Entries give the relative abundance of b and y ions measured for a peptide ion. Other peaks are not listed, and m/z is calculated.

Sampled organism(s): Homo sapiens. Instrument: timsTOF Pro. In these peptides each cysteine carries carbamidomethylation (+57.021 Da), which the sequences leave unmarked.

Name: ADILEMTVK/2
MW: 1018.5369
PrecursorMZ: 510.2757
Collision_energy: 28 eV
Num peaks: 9
246.18 24 y2
300.16 38 b3
347.23 35 y3
478.27 34 y4
542.28 4 b5
607.31 63 y5
720.40 100 y6
833.48 56 y7
948.51 17 y8

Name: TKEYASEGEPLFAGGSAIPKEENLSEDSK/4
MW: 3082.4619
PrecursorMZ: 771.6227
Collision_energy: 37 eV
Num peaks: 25
359.19 53 b3
478.21 55 y4
498.22 65 b9^2+
522.26 50 b4
546.75 8 b10^2+
589.78 59 y10^2+
593.29 30 b5
638.31 100 y11^2+
678.33 56 y6
680.33 42 b6
694.85 96 y12^2+
773.88 56 y14^2+
802.39 57 y15^2+
809.37 48 b7
830.90 74 y16^2+
866.39 9 b8
866.42 68 y17^2+
921.42 46 y8
939.96 35 y18^2+
995.43 64 b9
1045.03 33 y20^2+
1050.46 41 y9
1178.55 23 y10
1205.57 40 b11
1275.61 33 y11

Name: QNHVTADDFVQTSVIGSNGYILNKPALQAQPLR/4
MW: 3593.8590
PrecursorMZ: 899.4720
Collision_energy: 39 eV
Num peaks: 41
380.17 43 b3
385.26 21 y3
441.19 49 b8^2+
479.24 28 b4
497.30 29 y9^2+
513.31 15 y4
514.73 100 b9^2+
561.34 3 y10^2+
564.26 49 b10^2+
580.28 26 b5
584.35 30 y5
618.36 24 y11^2+
628.29 59 b11^2+
651.32 32 b6
678.81 46 b12^2+
712.41 31 y6
722.33 33 b13^2+
731.45 28 y13^2+
766.35 13 b7
771.86 65 b14^2+
812.98 55 y14^2+
825.49 30 y7
828.40 25 b15^2+
841.49 24 y15^2+
881.37 8 b8
896.53 39 y8
898.51 42 y16^2+
900.43 21 b17^2+
942.03 30 y17^2+
970.54 21 y18^2+
985.96 23 b19^2+
993.58 37 y9
1027.08 39 y19^2+
1028.44 30 b9
1076.62 23 y20^2+
1120.13 36 y21^2+
1121.68 3 y10
1127.51 9 b10
1170.66 32 y22^2+
1234.68 45 y23^2+
1235.72 3 y11

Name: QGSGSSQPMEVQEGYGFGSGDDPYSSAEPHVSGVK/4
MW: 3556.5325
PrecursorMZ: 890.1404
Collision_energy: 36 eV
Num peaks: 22
390.23 52 y4
489.30 32 y5
504.20 62 b6
630.81 70 y12^2+
632.26 57 b7
679.34 86 y13^2+
723.41 35 y7
736.85 66 y14^2+
852.46 58 y8
860.36 59 b9
866.39 88 y17^2+
894.91 73 y18^2+
923.49 42 y9
968.44 61 y19^2+
989.40 68 b10
996.95 100 y20^2+
1088.47 56 b11
1097.56 26 y11
1106.99 48 y22^2+
1171.51 53 y23^2+
1216.53 8 b12
1235.54 46 y24^2+

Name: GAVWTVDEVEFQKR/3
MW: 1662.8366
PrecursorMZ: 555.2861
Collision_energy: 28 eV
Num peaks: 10
414.21 33 b4
431.27 53 y3
614.33 33 b6
625.82 100 y10^2+
707.38 37 y5
718.86 51 y11^2+
806.45 40 y6
935.49 49 y7
1050.52 45 y8
1250.64 25 y10

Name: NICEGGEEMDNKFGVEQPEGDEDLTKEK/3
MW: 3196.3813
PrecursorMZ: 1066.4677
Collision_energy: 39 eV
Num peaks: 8
276.16 76 y2
388.16 72 b3
404.25 42 y3
505.30 48 y4
574.23 100 b5
618.38 52 y5
630.80 92 y11^2+
631.25 58 b6

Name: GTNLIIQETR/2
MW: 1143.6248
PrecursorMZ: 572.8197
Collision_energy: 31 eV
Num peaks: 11
273.12 39 b3
276.17 32 y2
386.20 45 b4
405.21 14 y3
499.29 11 b5
533.27 21 y4
646.35 100 y5
759.44 50 y6
869.47 18 b8
872.52 14 y7
986.56 22 y8

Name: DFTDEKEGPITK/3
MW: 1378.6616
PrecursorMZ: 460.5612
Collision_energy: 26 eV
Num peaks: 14
248.16 70 y2
263.10 49 b2
361.24 51 y3
364.15 52 b3
386.73 13 y7^2+
451.25 100 y8^2+
458.30 69 y4
508.77 74 y9^2+
515.32 70 y5
559.29 90 y10^2+
644.36 66 y6
772.46 55 y7
922.38 26 b8
1016.53 35 y9

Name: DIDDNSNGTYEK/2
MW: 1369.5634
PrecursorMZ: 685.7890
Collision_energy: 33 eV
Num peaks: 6
344.15 62 b3
439.22 64 y3
540.27 56 y4
798.36 100 y7
1027.43 29 y9
1142.46 38 y10

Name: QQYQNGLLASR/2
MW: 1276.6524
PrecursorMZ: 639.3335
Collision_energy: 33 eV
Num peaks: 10
262.15 49 y2
333.19 47 y3
420.19 49 b3
446.27 46 y4
559.36 50 y5
616.38 50 y6
730.42 100 y7
858.48 44 y8
945.48 23 b8
1021.54 33 y9

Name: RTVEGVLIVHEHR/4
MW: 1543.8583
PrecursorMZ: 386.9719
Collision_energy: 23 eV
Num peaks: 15
258.16 34 b2
289.64 100 y4^2+
312.18 37 y2
339.18 48 y5^2+
357.22 40 b3
441.22 70 y3
452.26 64 y7^2+
486.27 39 b4
543.29 52 b5
578.28 36 y4
642.36 33 b6
644.36 10 y11^2+
677.35 53 y5
790.43 25 y6
903.52 18 y7

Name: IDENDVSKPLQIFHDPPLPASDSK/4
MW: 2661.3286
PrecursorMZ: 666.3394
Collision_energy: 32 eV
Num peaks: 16
358.16 48 b3
456.25 64 y9^2+
507.24 44 y5
587.23 34 b5
604.29 69 y6
655.82 59 y12^2+
814.43 45 y8
876.43 6 b15^2+
881.46 100 y16^2+
911.48 49 y9
973.49 33 b17^2+
989.03 14 y18^2+
1026.51 16 y10
1038.56 63 y19^2+
1096.07 52 y20^2+
1239.62 74 b11

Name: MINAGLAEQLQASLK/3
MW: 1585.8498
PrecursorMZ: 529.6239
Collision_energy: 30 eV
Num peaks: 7
418.27 92 y4
546.32 84 y5
600.32 58 b6
659.41 57 y6
916.51 62 y8
928.46 100 b9
987.55 50 y9

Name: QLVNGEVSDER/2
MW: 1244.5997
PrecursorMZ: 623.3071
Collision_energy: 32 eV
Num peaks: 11
304.16 54 y2
341.22 67 b3
419.19 70 y3
506.22 79 y4
605.29 45 y5
734.33 32 y6
740.39 42 b7
791.35 100 y7
905.40 32 y8
1004.46 44 y9
1117.55 17 y10